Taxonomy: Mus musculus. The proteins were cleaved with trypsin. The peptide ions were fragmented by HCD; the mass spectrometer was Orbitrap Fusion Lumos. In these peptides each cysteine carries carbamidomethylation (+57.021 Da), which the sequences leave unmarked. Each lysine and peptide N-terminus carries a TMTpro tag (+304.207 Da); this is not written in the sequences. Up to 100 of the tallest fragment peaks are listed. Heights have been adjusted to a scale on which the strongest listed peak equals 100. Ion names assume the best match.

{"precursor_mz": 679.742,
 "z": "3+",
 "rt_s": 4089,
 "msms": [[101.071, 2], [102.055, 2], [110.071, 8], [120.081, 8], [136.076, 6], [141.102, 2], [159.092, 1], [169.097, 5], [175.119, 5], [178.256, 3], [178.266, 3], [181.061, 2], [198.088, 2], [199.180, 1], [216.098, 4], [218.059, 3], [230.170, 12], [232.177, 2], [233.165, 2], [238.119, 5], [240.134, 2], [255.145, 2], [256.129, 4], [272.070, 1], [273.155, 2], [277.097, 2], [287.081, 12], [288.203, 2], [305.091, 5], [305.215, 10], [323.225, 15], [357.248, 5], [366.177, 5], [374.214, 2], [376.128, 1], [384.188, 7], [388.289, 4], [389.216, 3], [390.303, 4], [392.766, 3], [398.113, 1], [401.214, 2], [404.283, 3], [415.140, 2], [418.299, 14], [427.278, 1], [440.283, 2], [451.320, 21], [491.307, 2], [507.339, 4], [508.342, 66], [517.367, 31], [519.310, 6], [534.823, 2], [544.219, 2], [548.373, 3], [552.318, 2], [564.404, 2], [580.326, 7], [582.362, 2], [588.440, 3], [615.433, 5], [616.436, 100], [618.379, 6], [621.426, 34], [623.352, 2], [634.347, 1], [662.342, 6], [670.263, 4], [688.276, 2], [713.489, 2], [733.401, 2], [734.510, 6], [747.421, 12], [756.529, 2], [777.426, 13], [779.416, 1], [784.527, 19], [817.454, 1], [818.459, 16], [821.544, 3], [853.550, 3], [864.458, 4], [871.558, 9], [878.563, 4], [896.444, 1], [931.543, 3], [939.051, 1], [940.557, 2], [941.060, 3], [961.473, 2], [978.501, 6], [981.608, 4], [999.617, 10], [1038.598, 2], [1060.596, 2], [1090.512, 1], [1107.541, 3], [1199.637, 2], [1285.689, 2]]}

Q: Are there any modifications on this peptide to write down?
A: Nope.

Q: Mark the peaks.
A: b3 (616.436); y2 (508.342); y3 (621.426); b2 (517.367); y1 (451.320); b5 (784.527); b1 (418.299); internal-CGS-H2O (287.081); intact tag (305.215); b7 (999.617); b6 (871.558); internal-PASQ (384.188); y4 (734.510); internal-CGS (305.091); internal-PA (169.097); internal-PAS-H2O (238.119); y6 (878.563); b7-H2O (981.608); a1 (390.303); internal-SQ (216.098); internal-PAS (256.129); b6-H2O (853.550); internal-CG (218.059); a3 (588.440); y5 (821.544); Q immonium (101.071); b10-H2O (1285.689); internal-SQ-H2O (198.088); internal-PA-CO (141.102); y7 (1038.598); a5 (756.529); b4 (713.489); b9-NH3 (1199.637); internal-PASQC (544.219); internal-SQC (376.128)

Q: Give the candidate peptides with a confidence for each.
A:
1) LVVPASQCGSLIGK, secure, 99%

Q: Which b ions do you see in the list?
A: b1, b2, b3, b4, b5, b6 and b7.

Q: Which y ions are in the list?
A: y1, y2, y3, y4, y5, y6 and y7.